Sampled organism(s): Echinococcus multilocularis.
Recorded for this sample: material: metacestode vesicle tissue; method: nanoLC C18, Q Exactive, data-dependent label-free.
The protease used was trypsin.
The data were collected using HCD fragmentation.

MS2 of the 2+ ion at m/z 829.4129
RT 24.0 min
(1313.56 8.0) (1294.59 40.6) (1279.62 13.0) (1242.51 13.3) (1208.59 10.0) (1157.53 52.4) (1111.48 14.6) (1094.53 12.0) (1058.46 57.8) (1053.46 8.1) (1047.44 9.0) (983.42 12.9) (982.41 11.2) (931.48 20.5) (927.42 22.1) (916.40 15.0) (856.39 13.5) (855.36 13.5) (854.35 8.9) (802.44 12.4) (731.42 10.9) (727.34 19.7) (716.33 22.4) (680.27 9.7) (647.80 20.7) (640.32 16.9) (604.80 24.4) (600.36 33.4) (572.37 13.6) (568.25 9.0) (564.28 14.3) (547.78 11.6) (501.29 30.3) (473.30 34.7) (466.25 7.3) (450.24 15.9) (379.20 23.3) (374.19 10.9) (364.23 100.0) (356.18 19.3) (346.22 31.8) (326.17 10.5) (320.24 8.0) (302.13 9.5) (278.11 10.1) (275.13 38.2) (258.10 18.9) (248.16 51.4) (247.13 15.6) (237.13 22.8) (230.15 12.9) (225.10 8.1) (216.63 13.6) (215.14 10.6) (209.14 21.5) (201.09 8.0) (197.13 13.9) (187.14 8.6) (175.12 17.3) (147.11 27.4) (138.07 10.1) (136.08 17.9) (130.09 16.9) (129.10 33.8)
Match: LLHHVMAEYNAMTK (confidence 99%)
Formula: C73H116N20O20S2
Backbone bonds with an ion: 12 of 13
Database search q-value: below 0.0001
Source protein: Expressed conserved protein (EmuJ_000124000, A0A087VZ83)
Position in protein: 48-61
Assignments:
- y1, 147.11
- y2, 248.16
- y3, 379.20
- y4, 450.24
- y5, 564.28
- y6, 727.34
- y7, 856.39
- y8, 927.42
- y9, 1058.46
- y10, 1157.53
- y11, 1294.59
- y11²⁺, 647.80
- y12²⁺, 716.33
- b3, 364.23
- b4, 501.29
- b5, 600.36
- b7, 802.44
- b8, 931.48
- b8²⁺, 466.25
- b9²⁺, 547.78
- b10, 1208.59
- b10²⁺, 604.80
- b11, 1279.62
- b11²⁺, 640.32
- y1-H2O, 129.10
- y1-NH3, 130.09
- y2-H2O, 230.15
- b3-H2O, 346.22
- a4, 473.30
- a5, 572.37
- int AE, 201.09
- int HV-CO, 209.14
- int HV, 237.13
- int HH-CO, 247.13
- int HH, 275.13
- int YN, 278.11
- int HHV, 374.19
- Y immonium, 136.08